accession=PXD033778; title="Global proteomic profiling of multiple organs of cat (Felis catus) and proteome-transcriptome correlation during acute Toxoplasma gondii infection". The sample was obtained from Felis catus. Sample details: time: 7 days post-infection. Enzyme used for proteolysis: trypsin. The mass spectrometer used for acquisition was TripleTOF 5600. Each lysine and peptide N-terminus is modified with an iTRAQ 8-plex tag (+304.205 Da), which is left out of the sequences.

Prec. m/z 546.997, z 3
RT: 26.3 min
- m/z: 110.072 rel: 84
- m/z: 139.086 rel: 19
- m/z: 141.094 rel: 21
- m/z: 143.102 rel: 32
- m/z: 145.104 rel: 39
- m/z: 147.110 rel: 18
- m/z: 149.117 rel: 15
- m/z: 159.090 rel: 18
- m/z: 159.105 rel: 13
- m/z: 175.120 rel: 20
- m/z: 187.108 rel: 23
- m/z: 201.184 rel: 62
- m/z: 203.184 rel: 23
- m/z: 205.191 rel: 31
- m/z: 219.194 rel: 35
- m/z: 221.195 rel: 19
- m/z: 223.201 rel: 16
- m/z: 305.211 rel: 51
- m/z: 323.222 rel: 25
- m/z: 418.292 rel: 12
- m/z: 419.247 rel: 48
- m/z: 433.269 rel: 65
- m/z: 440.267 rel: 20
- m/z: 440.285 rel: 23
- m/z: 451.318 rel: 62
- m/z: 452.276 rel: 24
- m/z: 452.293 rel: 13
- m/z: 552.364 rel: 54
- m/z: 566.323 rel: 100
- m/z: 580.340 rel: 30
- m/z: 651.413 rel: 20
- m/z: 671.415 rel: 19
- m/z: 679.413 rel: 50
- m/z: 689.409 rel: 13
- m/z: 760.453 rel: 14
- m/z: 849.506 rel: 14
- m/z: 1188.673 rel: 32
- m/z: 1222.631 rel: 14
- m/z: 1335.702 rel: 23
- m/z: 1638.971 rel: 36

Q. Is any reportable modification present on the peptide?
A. No.

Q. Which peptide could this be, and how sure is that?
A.
* FNILGTHTK	99%

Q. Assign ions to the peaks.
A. y1 451.318 | y2 552.364 | b1 452.276 | b2 566.323 | b3 679.413 | b5 849.506 | b8 1188.673 | y3-18 671.415 | a3 651.413 | prec 1638.971 | imm(H) 110.072 | cleaved tag 305.211

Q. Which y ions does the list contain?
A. y1 and y2.

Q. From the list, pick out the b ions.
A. b1, b2, b3, b5 and b8.

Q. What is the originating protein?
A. Signal transducer and activator of transcription (STAT1, A0ABI7ZKF4), residues 515 to 523.

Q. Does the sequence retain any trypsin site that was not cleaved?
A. Missed cleavages: none.